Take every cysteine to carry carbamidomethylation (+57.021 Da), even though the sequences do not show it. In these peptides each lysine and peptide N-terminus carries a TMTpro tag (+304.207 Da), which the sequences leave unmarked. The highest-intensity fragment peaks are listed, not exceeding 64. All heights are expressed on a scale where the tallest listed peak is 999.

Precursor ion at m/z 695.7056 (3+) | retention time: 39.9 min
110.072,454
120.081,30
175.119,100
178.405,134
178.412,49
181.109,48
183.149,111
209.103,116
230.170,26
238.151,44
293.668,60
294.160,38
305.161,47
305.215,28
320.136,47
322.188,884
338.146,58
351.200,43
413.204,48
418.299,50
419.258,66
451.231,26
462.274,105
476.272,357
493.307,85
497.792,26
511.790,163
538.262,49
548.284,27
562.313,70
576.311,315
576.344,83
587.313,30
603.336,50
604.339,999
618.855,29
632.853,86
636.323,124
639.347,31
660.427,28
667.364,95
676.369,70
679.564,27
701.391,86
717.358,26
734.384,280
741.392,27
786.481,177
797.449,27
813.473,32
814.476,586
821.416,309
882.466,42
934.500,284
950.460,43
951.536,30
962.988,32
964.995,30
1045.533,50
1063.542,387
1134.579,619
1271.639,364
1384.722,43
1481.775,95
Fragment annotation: y1 +R = 175.12, y2 +F = 322.19, y4 +TD = 538.26, y6 +PV = 734.38, y7 +S = 821.42, y8 +L = 934.50, y9 +E = 1063.54, y10 +A = 1134.58, y11 +H = 1271.64, y11++ = 636.32, y12 +I = 1384.72, y13 +P = 1481.78, y13++ = 741.39, b1 +N = 419.26, b3 +GQ = 604.34, b4 +P = 701.39, b5 +I = 814.48, b6 +H = 951.54, b7++ +A = 511.79, b8++ +E = 576.31, b9++ +L = 632.85, b10++ +S = 676.37, b14++ = 882.47, y2-NH3 = 305.16, y6-NH3 = 717.36, y9-H2O = 1045.53, b3-NH3 = 587.31, b5-NH3 = 797.45, b10-H2O++ = 667.36, a3 = 576.34, a5 = 786.48, internal-HA-CO = 181.11, internal-HA = 209.10, internal-HAE-H2O = 320.14, internal-HAE = 338.15, internal-PVTD = 413.20, internal-IHAE = 451.23, internal-PIHAE = 548.28, Imm-H = 110.07, Imm-F = 120.08, tag ion = 305.22
Best candidate: NGQPIHAELSPVTDFR
Chance of being right: 0.99
Precursor mass error: -1.2 ppm
Observed mass: 2084.095 Da

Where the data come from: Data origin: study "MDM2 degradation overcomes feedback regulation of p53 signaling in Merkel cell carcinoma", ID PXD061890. Sample organism: Homo sapiens. Enzyme used for proteolysis: trypsin. Acquisition: HCD on Orbitrap Fusion Lumos.